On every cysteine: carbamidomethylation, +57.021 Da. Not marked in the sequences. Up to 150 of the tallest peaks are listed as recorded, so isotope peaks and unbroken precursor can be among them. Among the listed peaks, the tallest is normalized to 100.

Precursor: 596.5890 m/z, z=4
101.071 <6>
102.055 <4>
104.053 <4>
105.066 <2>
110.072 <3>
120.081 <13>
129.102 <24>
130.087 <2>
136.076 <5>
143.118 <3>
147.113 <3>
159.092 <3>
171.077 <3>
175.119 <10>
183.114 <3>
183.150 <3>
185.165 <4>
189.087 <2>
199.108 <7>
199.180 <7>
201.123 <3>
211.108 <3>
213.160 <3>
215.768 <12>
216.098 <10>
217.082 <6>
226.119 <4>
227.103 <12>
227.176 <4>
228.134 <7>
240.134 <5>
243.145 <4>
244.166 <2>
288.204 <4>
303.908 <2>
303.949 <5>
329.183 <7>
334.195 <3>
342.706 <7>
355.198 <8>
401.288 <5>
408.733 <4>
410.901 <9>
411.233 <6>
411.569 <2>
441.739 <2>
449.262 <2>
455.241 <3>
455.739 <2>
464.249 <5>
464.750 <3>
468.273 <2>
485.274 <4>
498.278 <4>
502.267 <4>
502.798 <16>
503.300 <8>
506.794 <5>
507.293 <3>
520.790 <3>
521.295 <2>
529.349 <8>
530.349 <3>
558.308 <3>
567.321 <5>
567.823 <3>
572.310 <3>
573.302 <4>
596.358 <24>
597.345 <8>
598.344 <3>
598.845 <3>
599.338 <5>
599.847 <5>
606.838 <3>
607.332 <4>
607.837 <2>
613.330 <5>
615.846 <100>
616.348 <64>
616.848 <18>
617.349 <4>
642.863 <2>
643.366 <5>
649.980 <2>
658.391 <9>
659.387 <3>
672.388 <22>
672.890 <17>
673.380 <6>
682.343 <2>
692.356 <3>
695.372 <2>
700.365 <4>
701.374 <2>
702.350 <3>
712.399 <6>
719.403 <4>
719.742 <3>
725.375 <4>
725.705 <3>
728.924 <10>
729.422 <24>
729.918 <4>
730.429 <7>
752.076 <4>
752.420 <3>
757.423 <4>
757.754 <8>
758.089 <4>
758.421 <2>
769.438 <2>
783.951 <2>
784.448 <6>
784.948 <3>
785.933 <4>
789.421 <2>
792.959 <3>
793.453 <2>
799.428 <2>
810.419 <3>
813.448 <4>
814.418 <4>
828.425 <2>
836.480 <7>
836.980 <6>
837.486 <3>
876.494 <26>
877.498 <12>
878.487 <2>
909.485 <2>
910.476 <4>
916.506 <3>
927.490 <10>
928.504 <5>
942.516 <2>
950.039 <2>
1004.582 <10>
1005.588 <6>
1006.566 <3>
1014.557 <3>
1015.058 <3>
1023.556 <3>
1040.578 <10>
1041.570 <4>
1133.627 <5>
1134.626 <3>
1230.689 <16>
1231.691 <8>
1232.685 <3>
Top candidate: INKEQVSQLLPEKFAEQLIR [confident, 99%]
PTMs: none
Calculated mass: 2382.3271 Da
Precursor mass error: -0.1 ppm
Bond coverage: 19 of 19
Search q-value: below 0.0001
Species: Mus musculus
Measured neutral mass: 2382.327 Da
Order taken from the database: none
Fragment ions: y1 (175.119), y2 (288.204), y3 (401.288), y4 (529.349), y5 (658.391), y6 (729.422), y7 (876.494), y8 (1004.582), y8++ (502.798), y9 (1133.627), y9++ (567.321), y10 (1230.689), y10++ (615.846), y10+++ (410.901), y11++ (672.388), y12++ (728.924), y13++ (792.959), y14++ (836.480), y16++ (950.039), y17++ (1014.557), y18+++ (719.403), y19+++ (757.423), b2 (228.134), b4 (485.274), b5 (613.330), b6 (712.399), b7 (799.428), b8 (927.490), b8++ (464.249), b9 (1040.578), b9++ (520.790), y9-H2O++ (558.308), y10-H2O++ (606.838), y10-NH3++ (607.332), y13-H2O++ (783.951), y13-NH3++ (784.448), b2-NH3 (211.108), b6-NH3 (695.372), b8-H2O (909.485), b8-NH3 (910.476), b8-H2O++ (455.241), b9-NH3 (1023.556), PE-CO internal (199.108), LL-CO internal (199.180), SQ internal (216.098), PE internal (227.103), LL internal (227.176), NK internal (243.145), SQL internal (329.183), PEK internal (355.198), PEKF internal (502.267), PEKFA internal (573.302), PEKFAE internal (702.350), Imm-Q (101.071), Imm-E (102.055), Imm-F (120.081), y10+++ iso1 (411.233), y10+++ iso2 (411.569), b8-H2O++ iso1 (455.739), b8++ iso1 (464.750), y8++ iso1 (503.300), b9++ iso1 (521.295), y4 iso1 (530.349), y9++ iso1 (567.823), y10-NH3++ iso1 (607.837), y10++ iso1 (616.348), y10++ iso2 (616.848), y10++ iso3 (617.349), y11++ iso1 (672.890), y18+++ iso1 (719.742), y6 iso1 (730.429), y19+++ iso1 (757.754), y19+++ iso2 (758.089), y19+++ iso3 (758.421), y13-NH3++ iso1 (784.948), y14++ iso1 (836.980), y14++ iso2 (837.486), y7 iso1 (877.498), y8 iso1 (1005.588), y17++ iso1 (1015.058), y9 iso1 (1134.626), y10 iso1 (1231.691), y10 iso2 (1232.685)

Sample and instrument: Sample species: Mus musculus. Conditions of this sample: genotype: wild type; health: healthy. Protease used: trypsin. Fragment spectra were generated by HCD and measured on Q Exactive HF-X.